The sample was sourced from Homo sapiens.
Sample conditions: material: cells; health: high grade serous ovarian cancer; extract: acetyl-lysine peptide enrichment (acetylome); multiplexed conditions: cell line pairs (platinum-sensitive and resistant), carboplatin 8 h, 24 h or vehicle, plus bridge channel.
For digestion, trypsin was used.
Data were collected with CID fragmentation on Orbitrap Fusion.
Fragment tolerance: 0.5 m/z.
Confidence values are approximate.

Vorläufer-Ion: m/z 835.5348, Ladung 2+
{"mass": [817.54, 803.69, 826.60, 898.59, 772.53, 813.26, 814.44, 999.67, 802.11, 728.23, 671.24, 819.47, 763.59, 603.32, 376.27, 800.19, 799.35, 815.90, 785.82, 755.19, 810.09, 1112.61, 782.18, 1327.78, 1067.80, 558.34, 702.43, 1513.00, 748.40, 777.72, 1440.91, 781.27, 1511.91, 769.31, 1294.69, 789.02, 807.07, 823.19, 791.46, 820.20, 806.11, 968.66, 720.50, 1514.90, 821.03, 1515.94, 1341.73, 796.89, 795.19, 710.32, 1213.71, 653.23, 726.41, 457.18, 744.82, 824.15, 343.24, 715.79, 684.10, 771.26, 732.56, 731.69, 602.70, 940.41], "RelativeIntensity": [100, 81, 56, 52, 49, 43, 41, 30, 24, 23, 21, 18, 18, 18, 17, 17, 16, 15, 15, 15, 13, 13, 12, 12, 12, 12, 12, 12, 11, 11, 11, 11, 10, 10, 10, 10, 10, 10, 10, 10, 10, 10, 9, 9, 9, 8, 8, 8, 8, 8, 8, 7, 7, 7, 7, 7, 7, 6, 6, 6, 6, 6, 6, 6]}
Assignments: 826.60 (precursor-H2O++), 898.59 (y6), 772.53 (b5), 999.67 (y7), 671.24 (b4), 603.32 (y3), 376.27 (y1), 1112.61 (y8), 1327.78 (y10), 1067.80 (b8), 558.34 (b3), 702.43 (y4), 1294.69 (b10), 968.66 (b7), 1213.71 (y9), 653.23 (b4-H2O), 457.18 (b2), 343.24 (b1)
Peptide: [TMT6plex]-LNTITPVVGK[Acetyl]K[TMT6plex]
ID confidence: high
Molecular formula: C71[13C]8H138N16[15N]2O20; Calculated mass: 1669.0544 Da; Error: +0.4 ppm; Cleavages seen: 8 of 10; Source protein: Chromodomain-helicase-DNA-binding protein 8 (CHD8, Q9HCK8); Residues: 533-543; Order taken from the database: P6-V7, G9-K10